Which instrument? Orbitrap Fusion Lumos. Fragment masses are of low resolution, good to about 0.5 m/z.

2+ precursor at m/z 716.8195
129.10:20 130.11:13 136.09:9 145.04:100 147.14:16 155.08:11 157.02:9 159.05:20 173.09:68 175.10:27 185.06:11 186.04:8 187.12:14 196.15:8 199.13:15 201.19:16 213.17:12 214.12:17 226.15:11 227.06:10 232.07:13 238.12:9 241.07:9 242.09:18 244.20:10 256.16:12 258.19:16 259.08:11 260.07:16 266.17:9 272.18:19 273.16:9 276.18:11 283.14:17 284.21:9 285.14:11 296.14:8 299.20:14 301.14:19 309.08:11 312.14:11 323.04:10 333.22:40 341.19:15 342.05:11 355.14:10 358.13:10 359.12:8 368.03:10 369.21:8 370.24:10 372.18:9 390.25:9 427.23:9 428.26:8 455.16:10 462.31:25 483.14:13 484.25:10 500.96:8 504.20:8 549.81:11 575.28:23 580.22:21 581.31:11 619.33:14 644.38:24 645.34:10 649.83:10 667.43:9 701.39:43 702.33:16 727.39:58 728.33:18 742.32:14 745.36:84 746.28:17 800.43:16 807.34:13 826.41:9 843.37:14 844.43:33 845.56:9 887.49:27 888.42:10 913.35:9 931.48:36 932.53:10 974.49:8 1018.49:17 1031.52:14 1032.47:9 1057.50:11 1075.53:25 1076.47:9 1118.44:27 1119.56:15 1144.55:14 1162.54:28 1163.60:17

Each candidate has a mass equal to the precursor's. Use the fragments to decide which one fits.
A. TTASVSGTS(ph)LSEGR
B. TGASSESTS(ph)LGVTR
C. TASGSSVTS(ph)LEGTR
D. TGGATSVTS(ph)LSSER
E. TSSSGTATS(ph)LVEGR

C, i.e. TASGSSVTS(ph)LEGTR. Matching the b and y ions to the spectrum gives 4 for A, 4 for B, 9 for C, 2 for D and 3 for E.

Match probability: 98%
Peak assignments: 145.04 is a2 | 745.36 is y7-H3PO4 | 173.09 is b2 | 333.22 is y3 | 931.48 is y9-H3PO4 | 844.43 is y8-H3PO4 | 1162.54 is y12-H3PO4 | 175.10 is y1 | 1075.53 is y11-H3PO4 | 462.31 is y4 | 644.38 is y6-H3PO4 | 575.28 is y5 | 242.09 is b3-H2O | 1018.49 is y10-H3PO4 | 1163.60 is y12-H3PO4 13C | 746.28 is y7-H3PO4 13C | 260.07 is b3 | 258.19 is y2-H2O | 299.20 is b4-H2O | 742.32 is y6 | 843.37 is y7 | 232.07 is a3 | 155.08 is b2-H2O | 276.18 is y2 | 932.53 is y9-H3PO4 13C | 645.34 is y6-H3PO4 13C | 1076.47 is y11-H3PO4 13C | 845.56 is y8-H3PO4 13C